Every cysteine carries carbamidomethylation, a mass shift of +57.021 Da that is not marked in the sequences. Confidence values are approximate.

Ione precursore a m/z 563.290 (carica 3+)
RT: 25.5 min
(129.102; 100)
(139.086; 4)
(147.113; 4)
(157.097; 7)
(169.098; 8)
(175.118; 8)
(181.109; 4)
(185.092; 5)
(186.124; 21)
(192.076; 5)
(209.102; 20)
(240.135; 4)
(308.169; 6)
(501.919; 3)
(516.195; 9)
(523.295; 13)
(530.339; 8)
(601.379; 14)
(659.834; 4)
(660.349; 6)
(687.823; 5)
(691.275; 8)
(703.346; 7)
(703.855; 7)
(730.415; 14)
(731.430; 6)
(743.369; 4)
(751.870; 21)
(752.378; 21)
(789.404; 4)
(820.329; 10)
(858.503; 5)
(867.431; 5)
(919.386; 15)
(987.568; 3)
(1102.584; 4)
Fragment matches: y1 +K = 147.113, y5 = 530.339, y6 +A = 601.379, y7 +E = 730.415, y8 +K = 858.503, y9 +E = 987.568, y10 +D = 1102.584, y12^2+ +SE = 659.834, y13^2+ +S = 703.346, y14^2+ +P = 751.870, b2 +GK = 186.124, y1-H2O = 129.102, y14-NH3^2+ = 743.369, b2-NH3 = 169.098, internal-PSSED = 516.195, y14^2+ isotope = 752.378
Hits:
* GKPSSEDEKEAGGLRK (prob. 0.99)
Mods: none
Formula: C69H118N22O27
Theoretical neutral mass: 1686.8537 Da
Bonds covered: 10 of 15
Source protein: Zinc transporter SLC39A7 (Slc39a7, Q6MGB4)
Protein's organism: Rattus norvegicus
Precursor neutral mass: 1686.848 Da

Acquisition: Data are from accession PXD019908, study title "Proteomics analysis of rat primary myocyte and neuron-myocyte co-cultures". Species: Rattus norvegicus. Digestion: trypsin. Note that the instrument was Q Exactive.